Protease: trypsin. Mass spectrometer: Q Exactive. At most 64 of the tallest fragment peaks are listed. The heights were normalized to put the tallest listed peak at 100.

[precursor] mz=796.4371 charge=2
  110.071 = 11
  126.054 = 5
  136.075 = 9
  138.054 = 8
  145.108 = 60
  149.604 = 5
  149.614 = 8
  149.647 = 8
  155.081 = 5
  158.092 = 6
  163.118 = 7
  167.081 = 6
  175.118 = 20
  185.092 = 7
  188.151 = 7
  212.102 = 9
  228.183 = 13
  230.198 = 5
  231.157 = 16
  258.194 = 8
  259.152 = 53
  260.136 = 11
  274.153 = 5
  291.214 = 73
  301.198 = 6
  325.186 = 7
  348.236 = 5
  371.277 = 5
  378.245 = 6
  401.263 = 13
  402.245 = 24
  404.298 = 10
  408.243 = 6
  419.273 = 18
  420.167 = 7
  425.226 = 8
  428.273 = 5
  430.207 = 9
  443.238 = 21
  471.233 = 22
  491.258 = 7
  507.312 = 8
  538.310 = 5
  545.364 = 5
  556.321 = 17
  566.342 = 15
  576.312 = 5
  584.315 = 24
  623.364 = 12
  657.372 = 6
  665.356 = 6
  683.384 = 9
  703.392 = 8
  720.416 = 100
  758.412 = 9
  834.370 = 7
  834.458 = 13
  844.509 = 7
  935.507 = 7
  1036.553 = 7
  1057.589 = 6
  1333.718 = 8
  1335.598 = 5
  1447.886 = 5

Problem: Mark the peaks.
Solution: 291.21 y1+, 419.27 y2+, 566.34 y3+, 623.36 y4+, 720.42 y5+, 834.46 y6+, 935.51 y7+, 1036.55 y8+, 1333.72 y11+, 259.15 b1+, 443.24 b3+, 556.32 b4+, 657.37 b5+, 758.41 b6+, 401.26 y2-H2O+, 402.25 y2-NH3+, 703.39 y5-NH3+, 425.23 b3-H2O+, 538.31 b4-H2O+, 231.16 a1+, 155.08 internal PG, 167.08 internal PS-H2O, 185.09 internal PS, 212.10 internal NP, 430.21 internal PGFQ, 145.11 whole tag

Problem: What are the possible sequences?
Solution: (+144.10)-NPSLTTNPGFQK(+144.10), 99%